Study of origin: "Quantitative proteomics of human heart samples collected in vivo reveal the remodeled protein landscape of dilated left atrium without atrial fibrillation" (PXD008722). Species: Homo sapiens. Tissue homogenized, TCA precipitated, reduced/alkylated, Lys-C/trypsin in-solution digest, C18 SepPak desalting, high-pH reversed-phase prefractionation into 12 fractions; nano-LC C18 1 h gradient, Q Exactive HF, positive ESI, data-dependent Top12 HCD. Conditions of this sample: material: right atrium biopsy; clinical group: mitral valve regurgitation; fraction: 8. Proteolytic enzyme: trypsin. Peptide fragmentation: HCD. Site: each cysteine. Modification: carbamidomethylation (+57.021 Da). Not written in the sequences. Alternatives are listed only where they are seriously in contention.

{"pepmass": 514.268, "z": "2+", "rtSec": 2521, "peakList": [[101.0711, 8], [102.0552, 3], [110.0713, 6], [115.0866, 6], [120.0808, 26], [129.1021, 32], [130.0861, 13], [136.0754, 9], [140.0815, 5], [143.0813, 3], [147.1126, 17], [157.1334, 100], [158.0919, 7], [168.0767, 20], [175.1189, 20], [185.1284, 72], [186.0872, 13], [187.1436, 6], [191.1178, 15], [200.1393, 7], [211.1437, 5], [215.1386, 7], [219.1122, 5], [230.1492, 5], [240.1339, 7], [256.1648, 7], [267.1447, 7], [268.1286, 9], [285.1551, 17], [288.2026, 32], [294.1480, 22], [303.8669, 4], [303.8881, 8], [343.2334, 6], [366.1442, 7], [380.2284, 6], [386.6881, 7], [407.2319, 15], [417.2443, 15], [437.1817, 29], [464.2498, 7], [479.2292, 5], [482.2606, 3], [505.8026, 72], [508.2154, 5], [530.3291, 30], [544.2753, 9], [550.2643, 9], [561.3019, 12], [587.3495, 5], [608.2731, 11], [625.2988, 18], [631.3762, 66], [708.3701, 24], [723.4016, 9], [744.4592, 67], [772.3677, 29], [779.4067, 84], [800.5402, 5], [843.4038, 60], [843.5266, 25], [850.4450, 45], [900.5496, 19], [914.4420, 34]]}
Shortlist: {"LAAFW(+31.99)LM(+15.99)K": "highly likely, 90%"}
Mods: dioxidation on W5 and oxidation on M7
Elemental formula: C49H74N10O12S
Backbone bonds with an ion: 7 of 7
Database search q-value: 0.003
Source protein: Regulator of microtubule dynamics protein 1 (RMDN1, Q96DB5)
Precursor neutral mass: 1026.521 Da
Order not shown by the fragments: none
Peak annotations: 120.0808: immonium F | 129.1021: y1-H2O | 130.0861: y1-NH3 | 147.1126: y1 | 157.1334: a2 | 185.1284: b2 | 230.1492: y2-CH4SO | 256.1648: b3 | 294.1480: y2 | 343.2334: y3-CH4SO | 386.6881: y5^2 | 407.2319: y3 | 437.1817: AFW(+31.99) internal | 479.2292: FW(+31.99)L internal | 508.2154: AAFW(+31.99) internal | 550.2643: AFW(+31.99)L internal | 561.3019: y4-CH4SO | 608.2731: y4-NH3 | 625.2988: y4 | 708.3701: y5-CH4SO | 772.3677: y5 | 779.4067: y6-CH4SO | 843.4038: y6 | 850.4450: y7-CH4SO | 914.4420: y7